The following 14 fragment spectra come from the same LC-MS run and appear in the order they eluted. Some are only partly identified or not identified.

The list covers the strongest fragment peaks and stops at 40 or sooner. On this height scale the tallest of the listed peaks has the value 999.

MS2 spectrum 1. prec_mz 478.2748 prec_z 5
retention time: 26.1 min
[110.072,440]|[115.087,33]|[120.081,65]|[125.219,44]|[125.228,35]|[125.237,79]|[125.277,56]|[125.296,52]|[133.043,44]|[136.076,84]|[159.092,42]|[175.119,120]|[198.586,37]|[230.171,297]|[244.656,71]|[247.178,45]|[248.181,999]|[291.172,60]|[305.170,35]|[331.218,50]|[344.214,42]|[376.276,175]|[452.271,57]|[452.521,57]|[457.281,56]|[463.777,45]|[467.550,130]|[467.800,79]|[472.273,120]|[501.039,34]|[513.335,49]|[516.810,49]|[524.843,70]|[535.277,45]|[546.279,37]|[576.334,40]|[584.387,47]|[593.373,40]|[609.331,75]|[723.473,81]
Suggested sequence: (+229.16)-TM(+15.99)GC(+57.02)LATTHSK(+229.16)PIHK(+229.16) isolated at M+2 (confidence 80%)
Explained peaks: 376.276: y1; 513.335: y2; 723.473: y4; 584.387: y6 2+; 331.218: b1; 535.277: b3; 110.072: immonium H; 133.043: immonium C(cam); 230.171: intact tag

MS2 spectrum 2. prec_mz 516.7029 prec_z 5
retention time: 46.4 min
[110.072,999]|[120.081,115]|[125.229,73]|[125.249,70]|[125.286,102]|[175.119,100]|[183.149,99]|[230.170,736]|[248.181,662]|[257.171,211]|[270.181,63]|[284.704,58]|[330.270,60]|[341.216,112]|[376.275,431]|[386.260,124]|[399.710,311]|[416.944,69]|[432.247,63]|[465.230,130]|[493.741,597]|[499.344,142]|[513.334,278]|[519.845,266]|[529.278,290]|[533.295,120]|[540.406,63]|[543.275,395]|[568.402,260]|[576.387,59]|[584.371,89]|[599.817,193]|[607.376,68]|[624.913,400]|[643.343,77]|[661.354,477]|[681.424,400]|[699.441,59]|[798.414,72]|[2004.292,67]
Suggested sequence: (+229.16)-MATQHMGVLMPIK(+229.16)PAHK(+229.16) isolated at M+2 (confidence 99%)
Explained peaks: 376.275: y1; 513.334: y2; 257.171: y2 2+; 584.371: y3; 681.424: y4; 341.216: y4 2+; 519.845: y5 2+; 576.387: y6 2+; 624.913: y7 2+; 416.944: y7 3+; 432.247: b2; 533.295: b3; 661.354: b4; 798.414: b5; 399.710: b5 2+; 465.230: b6 2+; 493.741: b7 2+; 543.275: b8 2+; 599.817: b9 2+; 643.343: b4-H2O; 270.181: int. GVL; 568.402: int. PIK(+229.16); 699.441: int. MPIK(+229.16); 110.072: immonium H; 230.170: intact tag

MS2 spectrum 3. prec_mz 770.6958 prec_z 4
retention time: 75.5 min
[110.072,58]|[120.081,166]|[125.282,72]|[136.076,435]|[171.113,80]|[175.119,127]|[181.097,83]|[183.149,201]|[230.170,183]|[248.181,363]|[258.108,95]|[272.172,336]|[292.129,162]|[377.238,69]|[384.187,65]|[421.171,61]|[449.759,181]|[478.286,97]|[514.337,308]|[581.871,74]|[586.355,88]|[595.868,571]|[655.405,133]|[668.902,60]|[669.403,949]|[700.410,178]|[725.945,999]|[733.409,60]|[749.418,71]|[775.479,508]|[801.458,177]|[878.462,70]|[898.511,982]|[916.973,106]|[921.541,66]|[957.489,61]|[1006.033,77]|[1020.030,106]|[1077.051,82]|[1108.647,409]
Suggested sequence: (+229.16)-K(+229.16)LAQQYFLVYQEPIPTGQLVQR isolated at M+2 (confidence 90%)
Explained peaks: 175.119: y1; 700.410: y6; 801.458: y7; 898.511: y8; 449.759: y8 2+; 1108.647: y10; 514.337: b5 2+; 595.868: b6 2+; 669.403: b7 2+; 725.945: b8 2+; 775.479: b9 2+; 258.108: int. QE; 292.129: int. QY; 384.187: int. PTGQ; 421.171: int. YQE; 120.081: immonium F; 136.076: immonium Y; 230.170: intact tag

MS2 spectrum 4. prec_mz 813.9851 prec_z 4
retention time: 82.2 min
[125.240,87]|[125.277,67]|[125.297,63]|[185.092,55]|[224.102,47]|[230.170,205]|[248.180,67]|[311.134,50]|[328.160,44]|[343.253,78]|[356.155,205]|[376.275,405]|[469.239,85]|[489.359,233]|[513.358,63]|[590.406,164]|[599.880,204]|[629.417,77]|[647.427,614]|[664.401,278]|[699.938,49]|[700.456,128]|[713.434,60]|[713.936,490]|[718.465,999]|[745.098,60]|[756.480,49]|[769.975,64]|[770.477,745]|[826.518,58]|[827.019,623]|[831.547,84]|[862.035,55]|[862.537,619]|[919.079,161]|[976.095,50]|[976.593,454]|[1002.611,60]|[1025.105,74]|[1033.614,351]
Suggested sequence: (+229.16)-IGLVNK(+229.16)DEVLLALDNPSGNIAGTLK(+229.16) isolated at M+1 (confidence 98%)
Explained peaks: 376.275: y1; 489.359: y2; 590.406: y3; 647.427: y4; 718.465: y5; 831.547: y6; 1002.611: y8; 343.253: b1; 513.358: b3; 599.880: b7 2+; 664.401: b8 2+; 713.936: b9 2+; 770.477: b10 2+; 827.019: b11 2+; 862.537: b12 2+; 919.079: b13 2+; 976.593: b14 2+; 1033.614: b15 2+; 629.417: y4-H2O; 700.456: y5-H2O; 1025.105: b15-NH3 2+; 185.092: int. PS; 356.155: int. NPSG; 469.239: int. PSGNI; 230.170: intact tag

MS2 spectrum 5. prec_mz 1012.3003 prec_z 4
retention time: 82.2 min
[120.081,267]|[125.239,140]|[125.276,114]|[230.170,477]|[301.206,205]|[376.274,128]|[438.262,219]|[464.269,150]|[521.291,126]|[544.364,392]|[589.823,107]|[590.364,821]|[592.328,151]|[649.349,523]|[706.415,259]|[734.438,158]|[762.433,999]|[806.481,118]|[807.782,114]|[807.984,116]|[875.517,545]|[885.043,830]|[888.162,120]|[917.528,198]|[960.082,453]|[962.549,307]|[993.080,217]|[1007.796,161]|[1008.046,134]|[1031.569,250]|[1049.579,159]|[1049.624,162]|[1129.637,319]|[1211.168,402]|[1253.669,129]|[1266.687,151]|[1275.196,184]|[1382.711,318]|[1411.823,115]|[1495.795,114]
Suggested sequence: (+229.16)-AYGAGLLSSFGELQYC(+57.02)LTDK(+229.16)PQLRPFEPAK(+229.16) isolated at M+2 (confidence 90%) / (+229.16)-AYGAGLLSSFGELQ(+0.98)YC(+57.02)LTDK(+229.16)PQLRPFEPAK(+229.16) isolated at M+1 (confidence 5%)
A deamidated peptide is hard to tell from a heavier isotope of the unmodified one.
Explained peaks (top candidate): 376.274: y1; 544.364: y3; 917.528: y6; 1411.823: y10; 706.415: y10 2+; 885.043: y11 2+; 590.364: y11 3+; 993.080: y13 2+; 1049.624: y14 2+; 1129.637: y15 2+; 1211.168: y16 2+; 807.782: y16 3+; 1275.196: y17 2+; 888.162: y18 3+; 301.206: b1; 464.269: b2; 521.291: b3; 592.328: b4; 649.349: b5; 762.433: b6; 875.517: b7; 962.549: b8; 1049.579: b9; 1253.669: b11; 1382.711: b12; 1495.795: b13; 1266.687: y17-NH3 2+; 1031.569: b9-H2O; 734.438: a6; 120.081: immonium F; 230.170: intact tag

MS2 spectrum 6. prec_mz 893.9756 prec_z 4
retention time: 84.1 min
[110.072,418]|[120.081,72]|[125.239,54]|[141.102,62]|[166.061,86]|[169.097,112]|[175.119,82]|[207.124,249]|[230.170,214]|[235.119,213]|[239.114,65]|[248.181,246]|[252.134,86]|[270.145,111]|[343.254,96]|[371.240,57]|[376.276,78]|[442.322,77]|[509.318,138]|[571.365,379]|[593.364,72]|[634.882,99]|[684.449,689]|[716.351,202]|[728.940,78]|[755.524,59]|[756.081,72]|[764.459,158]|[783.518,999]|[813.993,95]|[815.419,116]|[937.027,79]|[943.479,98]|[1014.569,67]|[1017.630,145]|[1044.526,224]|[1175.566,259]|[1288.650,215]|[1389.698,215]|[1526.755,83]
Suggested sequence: (+229.16)-LVELVPHPATLGAVMDATHTLMTQVGQC(+57.02)PVR isolated at M+2 (confidence 99%)
Explained peaks: 175.119: y1; 371.240: y3; 716.351: y6; 815.419: y7; 943.479: y8; 1044.526: y9; 1175.566: y10; 1288.650: y11; 1389.698: y12; 1526.755: y13; 343.254: b1; 442.322: b2; 571.365: b3; 684.449: b4; 783.518: b5; 1017.630: b7; 509.318: b7 2+; 593.364: b9 2+; 728.940: b12 2+; 764.459: b13 2+; 813.993: b14 2+; 937.027: b16 2+; 634.882: b10-H2O 2+; 755.524: a5; 141.102: int. PA-CO; 169.097: int. PA; 207.124: int. PH-CO; 235.119: int. PH; 239.114: int. TH; 252.134: int. PAT-H2O; 270.145: int. PAT; 110.072: immonium H; 230.170: intact tag

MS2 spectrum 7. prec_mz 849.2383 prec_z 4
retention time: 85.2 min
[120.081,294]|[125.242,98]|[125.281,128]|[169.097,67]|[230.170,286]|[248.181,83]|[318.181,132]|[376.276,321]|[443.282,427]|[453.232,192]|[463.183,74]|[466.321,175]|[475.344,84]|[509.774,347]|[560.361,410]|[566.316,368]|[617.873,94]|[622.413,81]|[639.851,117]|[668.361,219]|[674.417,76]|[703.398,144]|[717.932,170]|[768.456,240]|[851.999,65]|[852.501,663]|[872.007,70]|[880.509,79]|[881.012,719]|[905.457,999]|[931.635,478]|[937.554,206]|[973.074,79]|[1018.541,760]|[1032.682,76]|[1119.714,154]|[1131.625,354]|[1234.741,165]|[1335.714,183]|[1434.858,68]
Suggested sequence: (+229.16)-NVPYSDLLFGLALGPATSLDSTPTK(+229.16)K(+229.16) isolated at M+1 (confidence 99%)
Explained peaks: 376.276: y1; 931.635: y4; 466.321: y4 2+; 1032.682: y5; 1119.714: y6; 560.361: y6 2+; 1234.741: y7; 617.873: y7 2+; 674.417: y8 2+; 1434.858: y9; 717.932: y9 2+; 768.456: y10 2+; 852.501: y12 2+; 881.012: y13 2+; 937.554: y14 2+; 973.074: y15 2+; 443.282: b2; 703.398: b4; 905.457: b6; 1018.541: b7; 1131.625: b8; 1335.714: b10; 872.007: y13-H2O 2+; 169.097: int. PA; 318.181: int. LFG; 463.183: int. PYSD; 120.081: immonium F; 230.170: intact tag

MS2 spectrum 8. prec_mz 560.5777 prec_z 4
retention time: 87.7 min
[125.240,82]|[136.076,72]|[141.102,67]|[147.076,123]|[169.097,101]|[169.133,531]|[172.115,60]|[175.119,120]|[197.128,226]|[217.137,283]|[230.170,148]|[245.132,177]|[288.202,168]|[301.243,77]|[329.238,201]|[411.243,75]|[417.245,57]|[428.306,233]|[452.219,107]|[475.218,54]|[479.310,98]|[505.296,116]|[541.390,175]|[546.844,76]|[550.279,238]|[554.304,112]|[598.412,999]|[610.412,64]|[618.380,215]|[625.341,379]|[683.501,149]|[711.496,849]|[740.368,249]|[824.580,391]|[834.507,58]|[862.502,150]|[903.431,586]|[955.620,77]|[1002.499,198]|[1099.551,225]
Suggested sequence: (+229.16)-VVLGLLMLAPVYDAHELR isolated at M+1 (confidence 99%)
Explained peaks: 175.119: y1; 288.202: y2; 417.245: y3; 554.304: y4; 625.341: y5; 740.368: y6; 903.431: y7; 452.219: y7 2+; 1002.499: y8; 1099.551: y9; 550.279: y9 2+; 329.238: b1; 428.306: b2; 541.390: b3; 598.412: b4; 711.496: b5; 824.580: b6; 955.620: b7; 301.243: a1; 683.501: a5; 141.102: int. AP-CO; 169.097: int. AP; 169.133: int. PV-CO; 197.128: int. PV; 217.137: int. LM-CO; 245.132: int. LM; 475.218: int. PVYD; 136.076: immonium Y; 230.170: intact tag

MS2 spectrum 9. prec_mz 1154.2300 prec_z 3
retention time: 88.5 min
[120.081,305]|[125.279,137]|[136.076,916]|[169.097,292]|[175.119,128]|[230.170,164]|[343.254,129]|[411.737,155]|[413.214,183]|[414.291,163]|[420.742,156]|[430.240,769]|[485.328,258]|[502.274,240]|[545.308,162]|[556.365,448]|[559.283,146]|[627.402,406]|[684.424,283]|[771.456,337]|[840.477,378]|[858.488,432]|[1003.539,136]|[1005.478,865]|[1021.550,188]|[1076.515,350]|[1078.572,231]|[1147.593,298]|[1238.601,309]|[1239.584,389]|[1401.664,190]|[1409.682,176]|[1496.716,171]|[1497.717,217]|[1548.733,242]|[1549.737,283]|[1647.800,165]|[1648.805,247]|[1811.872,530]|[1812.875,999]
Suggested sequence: (+229.16)-LAAAAGSSYGC(+57.02)YFVPAFSGLYAPYWEPSAR isolated at M+2 (confidence 99%)
Explained peaks: 175.119: y1; 430.240: y4; 559.283: y5; 1005.478: y8; 1076.515: y9; 1239.584: y10; 1409.682: y12; 1496.716: y13; 1811.872: y16; 343.254: b1; 414.291: b2; 485.328: b3; 556.365: b4; 627.402: b5; 684.424: b6; 771.456: b7; 858.488: b8; 1021.550: b9; 1078.572: b10; 1238.601: b11; 1401.664: b12; 1548.733: b13; 1647.800: b14; 413.214: y4-NH3; 840.477: b8-H2O; 1003.539: b9-H2O; 169.097: int. PA; 120.081: immonium F; 136.076: immonium Y; 230.170: intact tag; 1497.717: y13 M+1; 1549.737: b13 M+1; 1648.805: b14 M+1; 1812.875: y16 M+1

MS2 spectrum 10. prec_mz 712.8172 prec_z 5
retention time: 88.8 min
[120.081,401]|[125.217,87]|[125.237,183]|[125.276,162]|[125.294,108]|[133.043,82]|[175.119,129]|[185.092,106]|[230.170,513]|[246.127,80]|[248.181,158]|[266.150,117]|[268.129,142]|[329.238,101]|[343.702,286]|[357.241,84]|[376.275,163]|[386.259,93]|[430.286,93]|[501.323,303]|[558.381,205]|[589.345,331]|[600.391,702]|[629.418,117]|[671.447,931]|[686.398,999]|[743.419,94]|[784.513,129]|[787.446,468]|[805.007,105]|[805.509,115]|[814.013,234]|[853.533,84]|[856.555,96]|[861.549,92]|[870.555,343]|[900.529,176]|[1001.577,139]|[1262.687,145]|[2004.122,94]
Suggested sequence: (+229.16)-VTAVLASLK(+229.16)PSTLPSVC(+57.02)LGGFTITPPAVFR isolated at M+2 (confidence 99%)
Explained peaks: 175.119: y1; 589.345: y5; 686.398: y6; 343.702: y6 2+; 787.446: y7; 900.529: y8; 1001.577: y9; 1262.687: y12; 329.238: b1; 430.286: b2; 501.323: b3; 600.391: b4; 784.513: b6; 671.447: b9 2+; 814.013: b12 2+; 870.555: b13 2+; 853.533: b7-H2O; 805.007: b12-H2O 2+; 861.549: b13-H2O 2+; 185.092: int. PS; 266.150: int. PPA; 558.381: int. SLK(+229.16); 629.418: int. ASLK(+229.16); 120.081: immonium F; 133.043: immonium C(cam); 230.170: intact tag; 805.509: b12-H2O 2+ M+1

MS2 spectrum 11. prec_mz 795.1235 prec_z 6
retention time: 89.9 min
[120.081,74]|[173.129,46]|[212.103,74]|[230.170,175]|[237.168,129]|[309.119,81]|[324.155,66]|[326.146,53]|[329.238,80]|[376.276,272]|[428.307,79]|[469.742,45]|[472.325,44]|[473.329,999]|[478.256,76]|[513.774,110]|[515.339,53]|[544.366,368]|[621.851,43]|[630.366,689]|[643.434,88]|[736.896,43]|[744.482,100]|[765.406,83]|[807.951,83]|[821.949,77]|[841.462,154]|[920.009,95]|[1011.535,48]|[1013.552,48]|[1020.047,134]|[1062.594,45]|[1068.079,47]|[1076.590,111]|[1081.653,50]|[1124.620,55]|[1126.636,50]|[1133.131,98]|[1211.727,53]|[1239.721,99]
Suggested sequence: (+229.16)-VVSDPNNASAFVNRPALGILPPESFVDK(+229.16)LTEGLLTVAPK(+229.16) isolated at M+2 (confidence 90%)
Explained peaks: 376.276: y1; 473.329: y2; 237.168: y2 2+; 544.366: y3; 643.434: y4; 744.482: y5; 329.238: b1; 428.307: b2; 515.339: b3; 630.366: b4; 841.462: b6; 1020.047: b18 2+; 1076.590: b19 2+; 1133.131: b20 2+; 1011.535: b18-NH3 2+; 1068.079: b19-NH3 2+; 1124.620: b20-NH3 2+; 212.103: int. PN; 324.155: int. PPE; 326.146: int. PNN; 120.081: immonium F; 230.170: intact tag

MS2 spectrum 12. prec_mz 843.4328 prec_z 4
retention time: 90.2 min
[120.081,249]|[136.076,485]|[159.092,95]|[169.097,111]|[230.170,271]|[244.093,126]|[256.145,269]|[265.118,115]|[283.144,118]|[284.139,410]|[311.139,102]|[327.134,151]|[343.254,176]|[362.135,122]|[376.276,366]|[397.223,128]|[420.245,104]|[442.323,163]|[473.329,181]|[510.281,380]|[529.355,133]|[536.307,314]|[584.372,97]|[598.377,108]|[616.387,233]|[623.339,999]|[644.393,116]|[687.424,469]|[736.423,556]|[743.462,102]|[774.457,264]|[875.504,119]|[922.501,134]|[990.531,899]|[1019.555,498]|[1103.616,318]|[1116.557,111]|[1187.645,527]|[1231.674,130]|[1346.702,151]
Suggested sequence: (+229.16)-IVSSASTDLQDYTYYFVPAPWLSC(+57.02)K(+229.16) isolated at M+1 (confidence 99%)
Explained peaks: 376.276: y1; 536.307: y2; 623.339: y3; 736.423: y4; 922.501: y5; 1019.555: y6; 510.281: y6 2+; 1187.645: y8; 343.254: b1; 442.323: b2; 529.355: b3; 616.387: b4; 687.424: b5; 774.457: b6; 875.504: b7; 990.531: b8; 1103.616: b9; 1231.674: b10; 1346.702: b11; 598.377: b4-H2O; 169.097: int. PA; 244.093: int. QD; 256.145: int. PW-CO; 265.118: int. YT; 283.144: int. YF-CO; 284.139: int. PW; 311.139: int. YF; 327.134: int. YY; 397.223: int. PWL; 120.081: immonium F; 136.076: immonium Y; 159.092: immonium W; 230.170: intact tag

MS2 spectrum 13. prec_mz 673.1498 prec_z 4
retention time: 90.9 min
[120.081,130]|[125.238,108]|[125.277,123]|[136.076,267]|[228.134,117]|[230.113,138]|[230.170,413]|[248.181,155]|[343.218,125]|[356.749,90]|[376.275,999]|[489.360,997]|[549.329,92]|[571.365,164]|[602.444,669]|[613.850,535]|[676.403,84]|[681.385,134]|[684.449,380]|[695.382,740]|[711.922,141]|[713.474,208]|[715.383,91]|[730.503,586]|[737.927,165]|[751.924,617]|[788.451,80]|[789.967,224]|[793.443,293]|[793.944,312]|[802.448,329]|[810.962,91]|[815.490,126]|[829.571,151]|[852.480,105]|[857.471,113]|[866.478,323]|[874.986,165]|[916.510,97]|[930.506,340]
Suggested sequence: (+229.16)-AVEADRLIEYLTQQVQLLK(+229.16) isolated at M+1 (confidence 99%)
Explained peaks: 376.275: y1; 489.360: y2; 602.444: y3; 730.503: y4; 829.571: y5; 715.383: b5; 549.329: b8 2+; 613.850: b9 2+; 695.382: b10 2+; 751.924: b11 2+; 802.448: b12 2+; 866.478: b13 2+; 930.506: b14 2+; 713.474: y4-NH3; 793.443: b12-H2O 2+; 857.471: b13-H2O 2+; 228.134: int. QV; 230.113: int. TQ; 136.076: immonium Y; 230.170: intact tag; 793.944: b12-H2O 2+ M+1

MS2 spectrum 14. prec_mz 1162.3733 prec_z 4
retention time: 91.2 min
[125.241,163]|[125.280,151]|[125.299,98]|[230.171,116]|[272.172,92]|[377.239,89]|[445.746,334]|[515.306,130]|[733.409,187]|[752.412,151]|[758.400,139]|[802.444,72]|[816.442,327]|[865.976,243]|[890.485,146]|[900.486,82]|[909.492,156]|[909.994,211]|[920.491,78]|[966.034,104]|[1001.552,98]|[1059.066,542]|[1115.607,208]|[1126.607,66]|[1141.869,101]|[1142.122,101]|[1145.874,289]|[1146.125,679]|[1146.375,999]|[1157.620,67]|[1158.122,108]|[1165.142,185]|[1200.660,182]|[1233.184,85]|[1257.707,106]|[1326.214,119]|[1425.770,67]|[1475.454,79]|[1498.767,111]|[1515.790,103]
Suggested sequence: (+229.16)-FLQDRPFIAGEQVSLADLVAIVEIM(+15.99)QPVGSGLDVFESRPR isolated at M+2 (confidence 85%)
Explained peaks: 272.172: y2; 515.306: y4; 890.485: y7; 445.746: y7 2+; 1515.790: y14; 758.400: y14 2+; 377.239: b1; 733.409: b4; 752.412: b11 2+; 816.442: b12 2+; 865.976: b13 2+; 909.492: b14 2+; 966.034: b15 2+; 1001.552: b16 2+; 1059.066: b17 2+; 1115.607: b18 2+; 1165.142: b19 2+; 1200.660: b20 2+; 1498.767: y14-NH3; 900.486: b14-H2O 2+; 1145.874: parent-CH4SO 4+; 1157.620: parent-NH3 4+; 230.171: intact tag; 909.994: b14 2+ M+1; 1146.125: parent-CH4SO 4+ M+1; 1146.375: parent-CH4SO 4+ M+2

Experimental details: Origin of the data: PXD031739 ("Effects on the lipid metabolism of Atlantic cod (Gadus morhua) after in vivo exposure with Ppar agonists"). Origin (species): Gadus morhua. Juvenile male Atlantic cod were injected with the Ppar agonists WY-14,643 or GW501516 at low and high dose, or with solvent control. Liver proteomics with TMT 10-plex labelling was used to study effects on lipid metabolism. Liver lysed in urea, trypsin digested, TMT 10-plex labelled, high-pH reversed-phase fractionated into 8 fractions, 2-hour nano-LC gradient, Q Exactive HF. Sample details: material: liver. The digesting enzyme was trypsin. Note that fragmentation was by HCD.